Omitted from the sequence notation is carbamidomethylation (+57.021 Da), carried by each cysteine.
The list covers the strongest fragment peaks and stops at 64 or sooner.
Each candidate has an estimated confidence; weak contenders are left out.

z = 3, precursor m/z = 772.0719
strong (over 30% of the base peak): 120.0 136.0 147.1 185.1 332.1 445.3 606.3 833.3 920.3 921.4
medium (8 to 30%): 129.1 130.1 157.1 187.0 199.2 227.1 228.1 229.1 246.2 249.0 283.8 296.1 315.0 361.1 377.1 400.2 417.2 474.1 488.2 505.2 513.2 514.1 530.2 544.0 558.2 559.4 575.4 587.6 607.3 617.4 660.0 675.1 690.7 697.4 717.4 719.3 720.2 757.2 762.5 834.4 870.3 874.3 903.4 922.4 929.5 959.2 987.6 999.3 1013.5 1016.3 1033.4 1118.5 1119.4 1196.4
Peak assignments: 147.1 y1 +K, 246.2 y2 +V, 377.1 y3 +M, 505.2 y4 +Q, 606.3 y5 +T, 719.3 y6 +L, 833.3 y7 +N, 920.3 y8 +S, 1033.4 y9 +I, 1196.4 y10 +Y, 185.1 b2 +LA, 332.1 b3 +F, 445.3 b4 +L, 558.2 b5 +L, 874.3 b8 +SQT, 1118.5 b10 +DE, 129.1 y1-H2O, 130.1 y1-NH3, 229.1 y2-NH3, 488.2 y4-NH3, 903.4 y8-NH3, 157.1 a2, 417.2 y7 2+ or a4, 120.0 F immonium, 136.0 Y immonium, 607.3 y5 iso1, 834.4 y7 iso1, 921.4 y8 iso1, 1119.4 b10 iso1
What it could be:
1. LAFLLSQTDEYISNLTQMVK [almost certain, 99%]
PTMs: none; Elemental formula: C104H168N24O33S; Theoretical neutral mass: 2313.1926 Da; Precursor mass error: +0.5 ppm; Source protein: ATP-dependent helicase brm (brm, P25439); Protein positions: 591-610; Organism: Drosophila melanogaster; Precursor neutral mass: 2313.194 Da

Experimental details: Organisms in this study: Drosophila melanogaster and Homo sapiens. Experimental condition: strain: S2. The proteins had been digested by trypsin. Analysis was carried out on Orbitrap Fusion. MS2 resolution: low (0.5 m/z tolerance).